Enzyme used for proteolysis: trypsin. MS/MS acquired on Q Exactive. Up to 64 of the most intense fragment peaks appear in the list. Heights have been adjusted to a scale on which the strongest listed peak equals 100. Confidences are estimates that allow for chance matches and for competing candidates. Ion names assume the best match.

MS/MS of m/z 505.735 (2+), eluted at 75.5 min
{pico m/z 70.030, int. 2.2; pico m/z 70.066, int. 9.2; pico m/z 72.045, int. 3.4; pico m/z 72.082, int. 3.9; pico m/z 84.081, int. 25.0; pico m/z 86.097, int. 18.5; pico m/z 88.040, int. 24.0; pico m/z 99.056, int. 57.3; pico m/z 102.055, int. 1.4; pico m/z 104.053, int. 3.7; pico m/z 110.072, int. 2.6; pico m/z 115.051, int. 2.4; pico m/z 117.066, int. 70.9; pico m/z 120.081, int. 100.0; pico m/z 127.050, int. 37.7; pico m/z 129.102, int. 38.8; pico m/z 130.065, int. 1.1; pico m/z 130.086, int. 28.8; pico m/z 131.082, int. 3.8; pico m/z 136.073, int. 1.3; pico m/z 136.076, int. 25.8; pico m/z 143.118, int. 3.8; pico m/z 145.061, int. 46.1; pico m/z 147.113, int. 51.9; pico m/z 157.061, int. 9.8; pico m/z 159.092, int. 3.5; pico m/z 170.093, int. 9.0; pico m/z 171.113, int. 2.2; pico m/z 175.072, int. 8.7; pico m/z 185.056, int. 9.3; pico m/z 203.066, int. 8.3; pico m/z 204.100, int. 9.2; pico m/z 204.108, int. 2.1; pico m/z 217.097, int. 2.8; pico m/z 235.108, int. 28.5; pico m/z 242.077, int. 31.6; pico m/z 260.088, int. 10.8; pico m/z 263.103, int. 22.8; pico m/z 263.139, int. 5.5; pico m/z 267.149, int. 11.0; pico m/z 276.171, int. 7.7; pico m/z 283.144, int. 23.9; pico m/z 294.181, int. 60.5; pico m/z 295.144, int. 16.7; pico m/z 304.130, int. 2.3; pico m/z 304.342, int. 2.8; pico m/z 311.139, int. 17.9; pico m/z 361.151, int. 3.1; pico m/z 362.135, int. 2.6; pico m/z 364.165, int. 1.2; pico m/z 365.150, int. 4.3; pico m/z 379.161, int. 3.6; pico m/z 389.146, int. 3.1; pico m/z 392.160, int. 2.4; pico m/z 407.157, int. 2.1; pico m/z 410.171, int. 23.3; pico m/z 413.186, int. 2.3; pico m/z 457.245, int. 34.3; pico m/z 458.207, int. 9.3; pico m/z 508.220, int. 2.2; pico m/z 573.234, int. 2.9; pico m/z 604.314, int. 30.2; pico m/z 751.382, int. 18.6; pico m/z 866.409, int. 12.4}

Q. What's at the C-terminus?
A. Lysine, written K.

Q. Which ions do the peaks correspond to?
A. 147.113 is y1 +K, 294.181 is y2 +F, 457.245 is y3 +Y, 604.314 is y4 +F, 751.382 is y5 +F, 866.409 is y6 +D, 145.061 is b2 +GS, 260.088 is b3 +D, 407.157 is b4 +F, 129.102 is y1-H2O, 130.086 is y1-NH3, 276.171 is y2-H2O, 127.050 is b2-H2O, 242.077 is b3-H2O, 389.146 is b4-H2O, 117.066 is a2, 379.161 is a4, 175.072 is internal SD-CO, 185.056 is internal SD-H2O, 203.066 is internal SD, 235.108 is internal DF-CO, 263.103 is internal DF, 267.149 is internal FF-CO, 283.144 is internal FY-CO, 295.144 is internal FF, 311.139 is internal FY, 410.171 is internal DFF, 458.207 is internal FFY, 573.234 is internal DFFY, 84.081 is imm. K-NH3, 88.040 is imm. D, 120.081 is imm. F, 136.076 is imm. Y

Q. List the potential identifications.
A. GSDFFYFK
Estimated confidence: firm, 99%